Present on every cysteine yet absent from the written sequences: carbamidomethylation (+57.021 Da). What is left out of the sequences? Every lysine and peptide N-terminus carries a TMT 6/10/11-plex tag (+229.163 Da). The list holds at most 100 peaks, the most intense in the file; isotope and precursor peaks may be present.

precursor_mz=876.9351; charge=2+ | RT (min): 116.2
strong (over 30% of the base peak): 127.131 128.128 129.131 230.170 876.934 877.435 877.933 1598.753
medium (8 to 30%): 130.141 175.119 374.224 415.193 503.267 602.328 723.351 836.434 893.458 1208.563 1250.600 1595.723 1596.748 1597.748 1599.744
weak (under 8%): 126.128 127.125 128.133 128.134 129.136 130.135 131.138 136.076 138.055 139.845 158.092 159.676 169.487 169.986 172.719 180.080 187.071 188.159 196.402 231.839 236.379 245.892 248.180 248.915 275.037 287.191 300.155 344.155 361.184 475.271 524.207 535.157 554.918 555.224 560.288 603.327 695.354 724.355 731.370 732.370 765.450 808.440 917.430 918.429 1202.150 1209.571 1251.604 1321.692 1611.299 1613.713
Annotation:
y1	175.119
y3	361.184
y6	602.328
y7	731.370
y9	917.430
y12	1250.600
b1	287.191
b2	374.224
b3	503.267
b4	560.288
b5	723.351
b6	836.434
b7	893.458
b10	1208.563
y1-NH3	158.092
y3-NH3	344.155
y4-NH3	415.193
a3	475.271
a5	695.354
a6	808.440
precursor(2+)	876.934
internal-EG	187.071
internal-LGE	300.155
Imm-Y	136.076
tag ion	230.170
tag reporter	126.128
tag reporter	127.125
tag reporter	127.131
tag reporter	128.128
tag reporter	128.133
tag reporter	128.134
tag reporter	129.131
tag reporter	129.136
tag reporter	130.135
tag reporter	130.141
tag reporter	131.138
y6+i	603.327
b5+i	724.355
y7+i	732.370
precursor(2+)+i	877.435
precursor(2+)+2i	877.933
y9+i	918.429
b10+i	1209.571
y12+i	1251.604
Candidate: GSEGYLGEEGIAGER
How sure: 99%
Molecular formula: C71[13C]4H118N19[15N]O28
Share of listed intensity explained: 77%
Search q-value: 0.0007
Species: Homo sapiens

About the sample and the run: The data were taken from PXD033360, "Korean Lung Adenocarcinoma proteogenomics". Sample source (organism): Homo sapiens. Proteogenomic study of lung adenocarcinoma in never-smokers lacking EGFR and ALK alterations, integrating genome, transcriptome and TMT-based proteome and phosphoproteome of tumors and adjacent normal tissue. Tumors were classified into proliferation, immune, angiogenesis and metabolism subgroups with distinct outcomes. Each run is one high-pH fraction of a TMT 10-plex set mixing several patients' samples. Sample details: material: lung tissue; clinical group: never-smoker lung adenocarcinoma without EGFR or ALK alteration; extract: tryptic peptides, high-pH reversed-phase fraction, global proteome; fraction: 3. Digestion was done with trypsin. These are HCD spectra acquired on Q Exactive.